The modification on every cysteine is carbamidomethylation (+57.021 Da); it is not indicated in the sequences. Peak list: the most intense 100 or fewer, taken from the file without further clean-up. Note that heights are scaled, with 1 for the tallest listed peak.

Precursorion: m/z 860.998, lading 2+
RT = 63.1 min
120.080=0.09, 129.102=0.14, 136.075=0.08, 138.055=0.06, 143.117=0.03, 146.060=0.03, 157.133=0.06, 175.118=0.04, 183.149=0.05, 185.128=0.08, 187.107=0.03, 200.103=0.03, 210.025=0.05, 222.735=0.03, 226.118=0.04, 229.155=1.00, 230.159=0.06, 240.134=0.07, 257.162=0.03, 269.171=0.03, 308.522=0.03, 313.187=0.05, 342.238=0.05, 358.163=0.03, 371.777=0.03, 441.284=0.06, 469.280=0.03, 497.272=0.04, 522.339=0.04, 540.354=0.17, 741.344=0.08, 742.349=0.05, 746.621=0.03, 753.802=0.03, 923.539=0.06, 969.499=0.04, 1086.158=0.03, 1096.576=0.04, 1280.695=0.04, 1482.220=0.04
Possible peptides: {"LAQKVPTANLEDVLPL": "99%"}
Explained intensity: 60%; Bond coverage: 8 of 15; Precursor neutral mass: 1719.981 Da
Explained peaks:
229.155 y2+
342.238 y3+
185.128 b2+
313.187 b3+
441.284 b4+
540.354 b5+
923.539 b9+
1280.695 b12+
522.339 b5-H2O+
157.133 a2+
200.103 internal-AQ
257.162 internal-QK
358.163 internal-LED
497.272 internal-PTANL
230.159 y2+ M+1

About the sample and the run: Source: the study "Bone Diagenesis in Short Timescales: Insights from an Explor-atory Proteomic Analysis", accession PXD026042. Sampled organism(s): Rattus rattus. Experimental condition: material: limb bone; extract: acid-insoluble guanidine hydrochloride extract. Cleaved with trypsin. The instrument used was Q Exactive HF.